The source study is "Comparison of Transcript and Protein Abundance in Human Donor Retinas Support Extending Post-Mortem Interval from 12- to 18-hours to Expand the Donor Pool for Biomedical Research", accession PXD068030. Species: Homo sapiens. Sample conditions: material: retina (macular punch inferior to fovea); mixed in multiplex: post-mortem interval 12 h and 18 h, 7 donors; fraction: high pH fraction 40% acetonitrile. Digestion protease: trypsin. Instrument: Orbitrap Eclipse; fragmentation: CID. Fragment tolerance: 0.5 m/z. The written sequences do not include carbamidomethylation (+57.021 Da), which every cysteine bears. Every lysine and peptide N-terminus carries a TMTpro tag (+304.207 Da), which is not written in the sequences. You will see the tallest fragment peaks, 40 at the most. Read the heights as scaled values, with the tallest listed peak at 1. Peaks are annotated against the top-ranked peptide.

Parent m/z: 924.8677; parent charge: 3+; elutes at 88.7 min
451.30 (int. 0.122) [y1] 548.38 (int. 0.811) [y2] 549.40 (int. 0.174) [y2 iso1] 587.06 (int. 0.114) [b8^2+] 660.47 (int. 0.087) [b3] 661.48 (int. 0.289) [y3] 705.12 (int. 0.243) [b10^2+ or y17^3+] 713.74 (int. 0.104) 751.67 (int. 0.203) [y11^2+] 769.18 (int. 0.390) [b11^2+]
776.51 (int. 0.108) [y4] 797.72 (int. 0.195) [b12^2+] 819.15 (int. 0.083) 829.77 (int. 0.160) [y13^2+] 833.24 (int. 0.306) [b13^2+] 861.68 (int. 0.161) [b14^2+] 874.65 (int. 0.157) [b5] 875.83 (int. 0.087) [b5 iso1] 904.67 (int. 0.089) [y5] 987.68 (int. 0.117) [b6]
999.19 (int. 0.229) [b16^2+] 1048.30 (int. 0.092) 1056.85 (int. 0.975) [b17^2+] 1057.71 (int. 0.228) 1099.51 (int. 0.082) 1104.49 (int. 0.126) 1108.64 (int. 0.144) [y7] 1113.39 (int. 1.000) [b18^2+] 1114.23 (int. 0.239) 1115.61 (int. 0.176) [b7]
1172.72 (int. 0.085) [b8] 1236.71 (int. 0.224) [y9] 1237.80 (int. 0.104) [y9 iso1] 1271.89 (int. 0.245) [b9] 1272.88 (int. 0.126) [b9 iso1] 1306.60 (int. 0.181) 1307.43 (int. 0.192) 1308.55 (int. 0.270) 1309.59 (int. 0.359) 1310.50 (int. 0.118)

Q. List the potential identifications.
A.
1. EILTLLQGVHQGAGFQDIPK: 99%